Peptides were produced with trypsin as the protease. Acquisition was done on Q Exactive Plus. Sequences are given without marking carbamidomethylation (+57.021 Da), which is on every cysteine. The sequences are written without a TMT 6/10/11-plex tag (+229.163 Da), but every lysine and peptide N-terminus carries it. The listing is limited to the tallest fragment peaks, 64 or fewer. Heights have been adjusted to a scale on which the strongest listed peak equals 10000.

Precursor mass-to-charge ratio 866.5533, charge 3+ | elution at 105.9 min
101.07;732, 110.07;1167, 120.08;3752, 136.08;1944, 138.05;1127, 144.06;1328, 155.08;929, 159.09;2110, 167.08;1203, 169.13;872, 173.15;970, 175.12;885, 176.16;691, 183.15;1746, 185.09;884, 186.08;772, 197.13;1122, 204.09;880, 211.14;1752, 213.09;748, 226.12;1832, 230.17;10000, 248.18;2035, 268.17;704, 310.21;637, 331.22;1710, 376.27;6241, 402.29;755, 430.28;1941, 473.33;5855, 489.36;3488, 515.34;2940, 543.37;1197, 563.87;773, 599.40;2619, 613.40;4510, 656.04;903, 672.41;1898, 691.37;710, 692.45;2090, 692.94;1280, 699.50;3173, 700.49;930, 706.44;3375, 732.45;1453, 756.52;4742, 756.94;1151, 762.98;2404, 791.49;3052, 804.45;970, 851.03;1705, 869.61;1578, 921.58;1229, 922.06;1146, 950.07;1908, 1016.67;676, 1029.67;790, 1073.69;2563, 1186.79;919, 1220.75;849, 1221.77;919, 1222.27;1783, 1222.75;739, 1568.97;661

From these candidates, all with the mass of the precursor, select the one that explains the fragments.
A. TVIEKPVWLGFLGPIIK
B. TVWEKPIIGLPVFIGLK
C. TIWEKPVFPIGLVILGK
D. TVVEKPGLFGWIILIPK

It is A, TVIEKPVWLGFLGPIIK.

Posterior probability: 99%
Ion assignments: 230.17 (cleaved tag); 376.27 (y1); 756.52 (y5); 613.40 (b7 2+); 120.08 (imm(F)); 489.36 (y2); 706.44 (b8 2+); 699.50 (y4); 791.49 (b10 2+); 515.34 (b5 2+); 1073.69 (y8); 762.98 (b9 2+); 159.09 (imm(W)); 430.28 (b2); 950.07 (b13 2+); 672.41 (b4); 211.14 (int. PI); 183.15 (int. PI-CO); 331.22 (b1); 869.61 (y6); 921.58 (b12 2+); 543.37 (b3); 197.13 (int. PV); 155.08 (int. GP); 1186.79 (y9); 169.13 (int. PV-CO); 1029.67 (b5); 563.87 (b6 2+); 402.29 (a2); 268.17 (int. LGP); 1016.67 (y7); 1568.97 (y12)